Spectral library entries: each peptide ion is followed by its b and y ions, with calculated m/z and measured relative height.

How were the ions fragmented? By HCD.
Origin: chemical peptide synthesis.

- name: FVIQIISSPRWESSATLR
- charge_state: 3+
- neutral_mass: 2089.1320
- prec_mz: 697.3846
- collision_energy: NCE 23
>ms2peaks
m/z 247.1441 intensité 466 = b2
m/z 360.2282 intensité 133 = b3
m/z 488.2867 intensité 178 = b4
m/z 601.3708 intensité 200 = b5
m/z 601.8174 intensité 178 = y10 2+
m/z 634.3519 intensité 22 = y6
m/z 645.3335 intensité 289 = y11 2+
m/z 688.8495 intensité 555 = y12 2+
m/z 714.4549 intensité 67 = b6
m/z 745.3915 intensité 999 = y13 2+
m/z 801.4869 intensité 67 = b7
m/z 801.9335 intensité 866 = y14 2+
m/z 865.9628 intensité 866 = y15 2+
m/z 922.5049 intensité 955 = y16 2+
m/z 972.0391 intensité 67 = y17 2+

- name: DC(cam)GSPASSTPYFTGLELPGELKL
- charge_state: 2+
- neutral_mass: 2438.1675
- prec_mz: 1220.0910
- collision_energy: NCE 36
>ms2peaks
m/z 260.1969 intensité 220 = y2
m/z 276.0649 intensité 280 = b2
m/z 333.0863 intensité 160 = b3
m/z 373.2809 intensité 120 = y3
m/z 420.1183 intensité 230 = b4
m/z 502.3235 intensité 20 = y4
m/z 517.1711 intensité 30 = b5
m/z 559.3450 intensité 50 = y5
m/z 588.2083 intensité 100 = b6
m/z 656.3978 intensité 999 = y6
m/z 675.2403 intensité 80 = b7
m/z 762.2723 intensité 30 = b8
m/z 769.4818 intensité 200 = y7
m/z 788.9347 intensité 10 = y14 2+
m/z 863.3199 intensité 30 = b9
m/z 898.5244 intensité 70 = y8
m/z 1010.5355 intensité 30 = y19 2+
m/z 1011.6085 intensité 20 = y9
m/z 1068.6299 intensité 90 = y10
m/z 1169.6776 intensité 70 = y11
m/z 1316.7460 intensité 30 = y12

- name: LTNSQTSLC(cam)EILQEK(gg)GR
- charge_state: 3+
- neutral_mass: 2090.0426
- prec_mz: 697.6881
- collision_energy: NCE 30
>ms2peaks
m/z 175.1190 intensité 70 = y1
m/z 215.1390 intensité 250 = b2
m/z 232.1404 intensité 220 = y2
m/z 329.1819 intensité 50 = b3
m/z 366.1934 intensité 30 = y5 2+
m/z 416.2140 intensité 50 = b4
m/z 422.7354 intensité 130 = y6 2+
m/z 474.2783 intensité 270 = y3
m/z 479.2774 intensité 30 = y7 2+
m/z 543.7988 intensité 10 = y8 2+
m/z 544.2725 intensité 70 = b5
m/z 603.3209 intensité 579 = y4
m/z 623.8141 intensité 100 = y9 2+
m/z 645.3203 intensité 60 = b6
m/z 680.3561 intensité 60 = y10 2+
m/z 723.8721 intensité 100 = y11 2+
m/z 731.3795 intensité 979 = y5
m/z 774.3959 intensité 190 = y12 2+
m/z 838.4252 intensité 80 = y13 2+
m/z 844.4636 intensité 999 = y6
m/z 881.9412 intensité 160 = y14 2+
m/z 930.4620 intensité 60 = b15 2+
m/z 938.9627 intensité 160 = y15 2+
m/z 957.5476 intensité 280 = y7
m/z 989.4866 intensité 70 = y16 2+
m/z 1005.4670 intensité 30 = b9
m/z 1086.5902 intensité 200 = y8
m/z 1134.5095 intensité 130 = b10
m/z 1246.6208 intensité 230 = y9
m/z 1247.5936 intensité 120 = b11
m/z 1359.7050 intensité 70 = y10
m/z 1360.6777 intensité 30 = b12
m/z 1446.7369 intensité 70 = y11
m/z 1547.7847 intensité 40 = y12